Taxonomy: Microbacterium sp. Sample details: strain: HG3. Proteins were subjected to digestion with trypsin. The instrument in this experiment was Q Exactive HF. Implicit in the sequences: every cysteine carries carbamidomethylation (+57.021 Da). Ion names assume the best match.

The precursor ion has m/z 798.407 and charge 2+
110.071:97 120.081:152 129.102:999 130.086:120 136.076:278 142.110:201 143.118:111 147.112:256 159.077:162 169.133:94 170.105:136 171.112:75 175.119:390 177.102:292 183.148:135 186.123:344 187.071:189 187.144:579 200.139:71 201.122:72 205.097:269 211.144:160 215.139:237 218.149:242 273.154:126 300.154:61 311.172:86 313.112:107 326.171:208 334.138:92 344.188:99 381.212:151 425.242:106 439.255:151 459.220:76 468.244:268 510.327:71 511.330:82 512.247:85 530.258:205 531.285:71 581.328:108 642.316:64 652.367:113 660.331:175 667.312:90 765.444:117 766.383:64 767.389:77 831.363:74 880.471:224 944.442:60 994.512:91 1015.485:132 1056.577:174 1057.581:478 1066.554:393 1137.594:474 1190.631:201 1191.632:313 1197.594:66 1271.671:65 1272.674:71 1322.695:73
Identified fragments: y1 +K 147.112, y2 +A 218.149, y3 +Y 381.212, y4 +S 468.244, y5 +L 581.328, y6 +A 652.367, y7 +L 765.444, y8 +D 880.471, y9 +W 1066.554, y10 +A 1137.594, y12 +GK 1322.695, b2 +DA 187.071, b5 +SGK 459.220, b6 +A 530.258, b8 +WD 831.363, b9 +L 944.442, b10 +A 1015.485, y1-H2O 129.102, y1-NH3 130.086, y2-H2O 200.139, y2-NH3 201.122, b4-H2O 313.112, b6-H2O 512.247, b12-H2O 1197.594, a2 159.077, int. SGK 273.154, int. DLA 300.154, imm(Y) 136.076
Rank 1: DASGKAWDLALSYAK, very high
Backbone bonds with an ion: 12 of 14; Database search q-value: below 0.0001; Protein: Ketol-acid reductoisomerase (ilvC, A0ACD4B1R5); Position in protein: 157-171; Order taken from the database: D1-A2, G4-K5